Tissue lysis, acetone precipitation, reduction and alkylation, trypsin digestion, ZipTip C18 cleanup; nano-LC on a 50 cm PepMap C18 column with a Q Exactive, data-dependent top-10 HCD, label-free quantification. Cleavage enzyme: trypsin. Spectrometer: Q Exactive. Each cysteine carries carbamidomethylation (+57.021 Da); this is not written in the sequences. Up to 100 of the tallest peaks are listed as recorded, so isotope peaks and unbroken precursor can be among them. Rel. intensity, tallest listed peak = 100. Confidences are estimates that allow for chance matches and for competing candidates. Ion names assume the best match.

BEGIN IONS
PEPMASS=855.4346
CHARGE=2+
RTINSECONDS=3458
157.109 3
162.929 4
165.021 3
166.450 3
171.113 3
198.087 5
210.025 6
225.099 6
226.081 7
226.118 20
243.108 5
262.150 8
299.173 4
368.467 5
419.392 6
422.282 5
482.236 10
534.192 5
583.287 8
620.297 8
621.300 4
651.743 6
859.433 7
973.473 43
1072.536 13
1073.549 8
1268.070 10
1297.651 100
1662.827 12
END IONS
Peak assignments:
- y4+, 482.236
- y5+, 583.287
- y7+, 859.433
- y8+, 973.473
- y9+, 1072.536
- y11+, 1297.651
- b2+, 171.113
- b3+, 299.173
- y1-H2O+, 157.109
- internal PQ, 226.118
- internal QN, 243.108
- y9+ isotope, 1073.549
Possible peptides:
- VAQNPQVNYLTYSGR: 0.99
PTMs: none | Molecular formula: C75H116N22O24 | Mass error: +0.8 ppm | Bond coverage: 8 of 14 | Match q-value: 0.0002 | Measured neutral mass: 1708.855 Da